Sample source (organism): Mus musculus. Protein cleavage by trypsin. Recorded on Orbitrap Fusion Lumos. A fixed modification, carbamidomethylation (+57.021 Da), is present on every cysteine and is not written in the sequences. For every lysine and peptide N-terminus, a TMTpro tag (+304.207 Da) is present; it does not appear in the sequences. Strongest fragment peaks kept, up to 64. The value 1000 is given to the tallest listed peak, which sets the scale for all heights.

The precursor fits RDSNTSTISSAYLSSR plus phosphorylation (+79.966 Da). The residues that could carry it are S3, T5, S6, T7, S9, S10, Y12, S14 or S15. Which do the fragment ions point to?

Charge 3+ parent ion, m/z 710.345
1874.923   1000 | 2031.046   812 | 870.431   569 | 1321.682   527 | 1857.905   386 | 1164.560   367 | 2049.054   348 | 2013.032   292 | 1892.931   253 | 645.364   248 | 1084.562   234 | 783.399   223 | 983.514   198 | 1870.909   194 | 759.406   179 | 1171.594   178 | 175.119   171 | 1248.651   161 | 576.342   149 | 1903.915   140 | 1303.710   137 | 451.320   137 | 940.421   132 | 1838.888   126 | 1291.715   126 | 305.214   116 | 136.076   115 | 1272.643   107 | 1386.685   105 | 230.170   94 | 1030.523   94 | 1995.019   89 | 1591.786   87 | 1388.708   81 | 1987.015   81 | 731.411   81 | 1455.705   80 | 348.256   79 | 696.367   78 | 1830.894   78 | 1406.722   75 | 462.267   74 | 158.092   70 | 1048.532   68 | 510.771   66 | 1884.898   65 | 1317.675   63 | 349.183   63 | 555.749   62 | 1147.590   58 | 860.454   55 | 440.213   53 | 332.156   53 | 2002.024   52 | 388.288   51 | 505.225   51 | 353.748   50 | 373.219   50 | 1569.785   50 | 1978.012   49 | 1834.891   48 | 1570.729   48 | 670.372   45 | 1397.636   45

It is on S3, making the peptide RDS[+79.9663]NTSTISSAYLSSR. S3 fits y12 at 1272.643 and y13 at 1386.685; the alternative, T5, fails to. There is a fit between y11 at 1171.594, y12 at 1272.643 and y13 at 1386.685 and S3, and none between y11 at 1171.594, y12 at 1272.643 and y13 at 1386.685 and S6. There is a fit between y10 at 1084.562, y11 at 1171.594 and y12 at 1272.643 and S3, and none between y10 at 1084.562, y11 at 1171.594 and y12 at 1272.643 and T7.

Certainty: 0.99
Marked peaks:
136.076	imm Y
158.092	y1-NH3
175.119	y1
305.214	whole tag
332.156	y3-NH3
349.183	y3
462.267	y4
576.342	b2
645.364	b3-H3PO4
696.367	y6
759.406	b4-H3PO4
783.399	y7
860.454	b5-H3PO4
870.431	y8
940.421	b5-H2O
983.514	y9
1048.532	b7-H3PO4
1084.562	y10
1171.594	y11
1248.651	b9-H3PO4
1272.643	y12
1386.685	y13
1406.722	b11-H3PO4
1455.705	y14-H3PO4
1569.785	b12-H3PO4
1570.729	y15-H3PO4